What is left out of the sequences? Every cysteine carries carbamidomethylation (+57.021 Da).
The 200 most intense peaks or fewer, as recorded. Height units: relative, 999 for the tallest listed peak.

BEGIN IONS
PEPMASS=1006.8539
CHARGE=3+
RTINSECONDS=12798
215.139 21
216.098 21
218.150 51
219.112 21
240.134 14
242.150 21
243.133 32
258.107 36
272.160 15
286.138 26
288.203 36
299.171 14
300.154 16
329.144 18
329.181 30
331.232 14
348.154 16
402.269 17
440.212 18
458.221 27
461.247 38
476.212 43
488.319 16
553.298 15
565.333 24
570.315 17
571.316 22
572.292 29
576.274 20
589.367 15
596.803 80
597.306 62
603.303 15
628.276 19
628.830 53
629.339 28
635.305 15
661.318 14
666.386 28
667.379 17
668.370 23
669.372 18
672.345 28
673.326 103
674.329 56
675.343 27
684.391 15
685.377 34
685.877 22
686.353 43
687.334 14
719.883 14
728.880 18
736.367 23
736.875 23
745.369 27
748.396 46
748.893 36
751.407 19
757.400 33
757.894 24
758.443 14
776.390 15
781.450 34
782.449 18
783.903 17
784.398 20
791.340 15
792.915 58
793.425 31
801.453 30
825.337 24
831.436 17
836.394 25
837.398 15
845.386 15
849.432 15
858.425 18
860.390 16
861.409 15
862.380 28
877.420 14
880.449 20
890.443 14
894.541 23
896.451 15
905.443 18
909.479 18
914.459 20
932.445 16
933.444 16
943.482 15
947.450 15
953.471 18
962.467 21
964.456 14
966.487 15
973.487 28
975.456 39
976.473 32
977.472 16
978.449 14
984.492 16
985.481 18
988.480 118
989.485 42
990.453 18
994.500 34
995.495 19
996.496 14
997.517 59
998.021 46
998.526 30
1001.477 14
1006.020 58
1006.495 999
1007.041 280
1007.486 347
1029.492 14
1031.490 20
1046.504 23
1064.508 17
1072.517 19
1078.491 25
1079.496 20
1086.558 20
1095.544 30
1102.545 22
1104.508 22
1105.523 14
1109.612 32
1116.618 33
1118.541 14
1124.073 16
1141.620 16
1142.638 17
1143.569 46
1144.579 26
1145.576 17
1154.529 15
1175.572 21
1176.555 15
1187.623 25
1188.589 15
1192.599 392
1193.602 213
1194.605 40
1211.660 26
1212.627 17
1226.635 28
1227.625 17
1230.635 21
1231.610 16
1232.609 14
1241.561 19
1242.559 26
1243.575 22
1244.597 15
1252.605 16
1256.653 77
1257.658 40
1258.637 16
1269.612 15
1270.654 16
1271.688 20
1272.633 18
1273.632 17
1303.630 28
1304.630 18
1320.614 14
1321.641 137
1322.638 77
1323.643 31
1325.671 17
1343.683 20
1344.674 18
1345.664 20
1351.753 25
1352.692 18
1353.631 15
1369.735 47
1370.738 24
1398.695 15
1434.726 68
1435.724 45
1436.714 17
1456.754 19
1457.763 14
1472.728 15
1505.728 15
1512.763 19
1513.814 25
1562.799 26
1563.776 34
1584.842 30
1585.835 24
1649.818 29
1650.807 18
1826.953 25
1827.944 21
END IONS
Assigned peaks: 218.150 is y2+; 331.232 is y3+; 402.269 is y4+; 565.333 is y5+; 751.407 is y6+; 880.449 is y7+; 994.500 is y8+; 1095.544 is y9+; 1192.599 is y10+; 596.803 is y10++; 1321.641 is y11+; 661.318 is y11++; 1434.726 is y12+; 1562.799 is y14+; 1649.818 is y15+; 219.112 is b2+; 348.154 is b3+; 476.212 is b4+; 686.353 is b6+; 943.482 is b8+; 1072.517 is b9+; 1143.569 is b10+; 572.292 is b10++; 1256.653 is b11+; 628.830 is b11++; 1369.735 is b12+; 685.377 is b12++; 1456.754 is b13+; 728.880 is b13++; 757.400 is b14++; 1584.842 is b15+; 792.915 is b15++; 1826.953 is b17+; 1175.572 is y10-NH3+; 1303.630 is y11-H2O+; 1352.692 is b12-NH3+; 719.883 is b13-H2O++; 748.396 is b14-H2O++; 783.903 is b15-H2O++; 784.398 is b15-NH3++; 215.139 is LE-CO internal; 216.098 is TN internal; 242.150 is GAL internal; 243.133 is LE internal; 258.107 is EQ internal; 329.144 is AEQ internal; 329.181 is LSGA internal; 458.221 is KEEA internal; 628.276 is PTNEW internal; 791.340 is PTNEWY internal; 597.306 is y10++ isotope; 685.877 is b12++ isotope; 748.893 is b14-H2O++ isotope; 995.495 is y8+ isotope; 996.496 is y8+ 2nd isotope; 1144.579 is b10+ isotope; 1145.576 is b10+ 2nd isotope; 1193.602 is y10+ isotope; 1194.605 is y10+ 2nd isotope; 1257.658 is b11+ isotope; 1304.630 is y11-H2O+ isotope; 1322.638 is y11+ isotope; 1323.643 is y11+ 2nd isotope; 1370.738 is b12+ isotope; 1435.724 is y12+ isotope; 1457.763 is b13+ isotope; 1585.835 is b15+ isotope; 1650.807 is y15+ isotope; 1827.944 is b17+ isotope
Top candidate: FAEQPIKEEALLSGALEPTNEWYAIAK, 99%
Chemical formula: C139H212N32O43
Theoretical neutral mass: 3017.5386 Da
Precursor mass error: +0.4 ppm
Share of listed intensity explained: 38%
Backbone bonds with an ion: 22 of 26
Precursor neutral mass: 3017.540 Da
Order not shown by the fragments: F1-A2, P5-I6, K7-E8, A26-K27

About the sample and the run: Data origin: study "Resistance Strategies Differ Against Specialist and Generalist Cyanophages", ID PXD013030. The study examines how naturally resistant marine Synechococcus cyanobacteria resist infection by specialist and generalist cyanophages, and whether resistance acts outside the cell (blocking entry) or inside it (arrest during infection). Proteomics was run on cyanobacterial cultures infected with cyanophages, plus an uninfected culture. The peptides result from digestion with trypsin. Instrument: Q Exactive (fragmentation by HCD).